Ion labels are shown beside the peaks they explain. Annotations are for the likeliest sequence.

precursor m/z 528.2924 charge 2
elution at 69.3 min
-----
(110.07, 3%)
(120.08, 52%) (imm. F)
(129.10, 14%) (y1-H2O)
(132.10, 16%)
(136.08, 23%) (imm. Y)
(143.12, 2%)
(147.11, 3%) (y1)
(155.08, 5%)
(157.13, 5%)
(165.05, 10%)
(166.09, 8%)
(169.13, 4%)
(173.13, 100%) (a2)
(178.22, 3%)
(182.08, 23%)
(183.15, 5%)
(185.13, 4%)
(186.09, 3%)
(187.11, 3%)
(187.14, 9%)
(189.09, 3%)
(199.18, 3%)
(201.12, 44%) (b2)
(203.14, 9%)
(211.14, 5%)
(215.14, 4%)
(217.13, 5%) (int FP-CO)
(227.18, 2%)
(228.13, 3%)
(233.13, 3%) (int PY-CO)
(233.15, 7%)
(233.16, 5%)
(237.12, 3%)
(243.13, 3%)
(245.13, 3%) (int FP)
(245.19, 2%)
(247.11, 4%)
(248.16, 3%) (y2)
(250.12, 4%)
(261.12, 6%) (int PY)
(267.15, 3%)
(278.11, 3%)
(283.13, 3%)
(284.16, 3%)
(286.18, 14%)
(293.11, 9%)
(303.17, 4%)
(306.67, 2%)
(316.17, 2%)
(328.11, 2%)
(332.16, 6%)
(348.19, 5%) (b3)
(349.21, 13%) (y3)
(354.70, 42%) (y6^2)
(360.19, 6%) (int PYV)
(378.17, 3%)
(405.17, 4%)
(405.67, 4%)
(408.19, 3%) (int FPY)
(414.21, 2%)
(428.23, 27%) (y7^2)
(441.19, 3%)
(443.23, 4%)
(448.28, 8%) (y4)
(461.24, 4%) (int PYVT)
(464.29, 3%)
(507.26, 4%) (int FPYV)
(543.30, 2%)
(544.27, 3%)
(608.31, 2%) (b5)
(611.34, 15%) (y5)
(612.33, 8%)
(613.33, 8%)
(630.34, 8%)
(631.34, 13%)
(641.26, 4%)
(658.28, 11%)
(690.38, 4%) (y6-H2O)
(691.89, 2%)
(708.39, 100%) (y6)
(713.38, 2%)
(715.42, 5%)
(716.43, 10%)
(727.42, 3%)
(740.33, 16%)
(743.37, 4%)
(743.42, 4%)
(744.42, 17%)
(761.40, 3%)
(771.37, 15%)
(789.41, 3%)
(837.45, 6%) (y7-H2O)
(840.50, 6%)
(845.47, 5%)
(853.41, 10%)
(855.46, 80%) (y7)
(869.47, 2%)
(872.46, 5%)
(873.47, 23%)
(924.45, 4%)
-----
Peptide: SIFPYVTTK (0.99)
Modified residues: none
Elemental formula: C51H78N10O14
Calculated mass: 1054.5699 Da
Precursor mass error: +0.3 ppm
Share of listed intensity explained: 57%
Backbone bonds with an ion: 7 of 8
Organism: Homo sapiens
Precursor neutral mass: 1054.570 Da

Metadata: The sample derives from Homo sapiens. Protease digestion: not performed. The mass spectrometer used was Orbitrap Fusion Lumos, with HCD as the fragmentation method.